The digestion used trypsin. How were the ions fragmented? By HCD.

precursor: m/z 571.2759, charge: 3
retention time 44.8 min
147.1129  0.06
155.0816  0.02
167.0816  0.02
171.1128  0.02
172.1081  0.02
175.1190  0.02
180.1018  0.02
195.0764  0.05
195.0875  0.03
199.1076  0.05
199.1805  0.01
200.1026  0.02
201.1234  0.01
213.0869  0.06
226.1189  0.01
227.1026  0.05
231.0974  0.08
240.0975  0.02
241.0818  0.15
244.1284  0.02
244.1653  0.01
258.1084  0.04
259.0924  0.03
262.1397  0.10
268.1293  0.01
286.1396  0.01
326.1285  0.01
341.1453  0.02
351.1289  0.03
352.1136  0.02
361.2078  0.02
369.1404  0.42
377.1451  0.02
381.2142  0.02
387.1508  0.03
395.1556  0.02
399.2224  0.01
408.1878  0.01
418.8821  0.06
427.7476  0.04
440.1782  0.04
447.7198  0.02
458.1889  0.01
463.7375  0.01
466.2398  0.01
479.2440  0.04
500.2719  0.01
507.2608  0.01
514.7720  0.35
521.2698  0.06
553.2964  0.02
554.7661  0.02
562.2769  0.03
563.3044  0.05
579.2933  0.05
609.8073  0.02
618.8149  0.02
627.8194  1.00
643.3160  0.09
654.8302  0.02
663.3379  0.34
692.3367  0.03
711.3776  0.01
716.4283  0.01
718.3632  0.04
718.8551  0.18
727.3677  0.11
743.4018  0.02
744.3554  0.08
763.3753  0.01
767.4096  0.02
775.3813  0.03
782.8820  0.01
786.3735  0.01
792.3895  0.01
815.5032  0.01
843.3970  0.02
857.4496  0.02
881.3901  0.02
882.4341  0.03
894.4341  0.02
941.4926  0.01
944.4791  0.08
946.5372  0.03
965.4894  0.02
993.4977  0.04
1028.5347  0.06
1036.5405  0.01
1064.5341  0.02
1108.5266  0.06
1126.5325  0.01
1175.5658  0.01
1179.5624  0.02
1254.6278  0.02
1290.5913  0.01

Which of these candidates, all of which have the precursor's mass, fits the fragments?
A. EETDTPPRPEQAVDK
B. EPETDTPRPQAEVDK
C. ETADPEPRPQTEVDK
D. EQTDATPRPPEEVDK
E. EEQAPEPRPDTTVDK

It is E, EEQAPEPRPDTTVDK. Match counts for b and y ions: 5 for A, 4 for B, 4 for C, 4 for D and 15 for E.

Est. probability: 0.99
Fragment matches: 147.1129 y1, 172.1081 internal QA-CO, 199.1076 internal PE-CO, 200.1026 internal QA, 201.1234 internal TV, 213.0869 internal PD, 227.1026 internal PE, 231.0974 a2, 240.0975 internal EQ-H2O, 241.0818 b2-H2O, 244.1284 y2-H2O, 258.1084 internal EQ, 259.0924 b2, 262.1397 y2, 361.2078 y3, 369.1404 b3-H2O, 387.1508 b3, 440.1782 b4-H2O, 458.1889 b4, 466.2398 internal PRPD, 514.7720 y9++, 563.3044 y5, 579.2933 y10++, 618.8149 y11-H2O++, 627.8194 y11++, 654.8302 y12-NH3++, 663.3379 y12++, 692.3367 internal PEPRPD, 718.3632 y13-H2O++, 718.8551 y13-NH3++, 727.3677 y13++, 775.3813 y7, 782.8820 y14-H2O++, 1028.5347 y9, 1254.6278 y11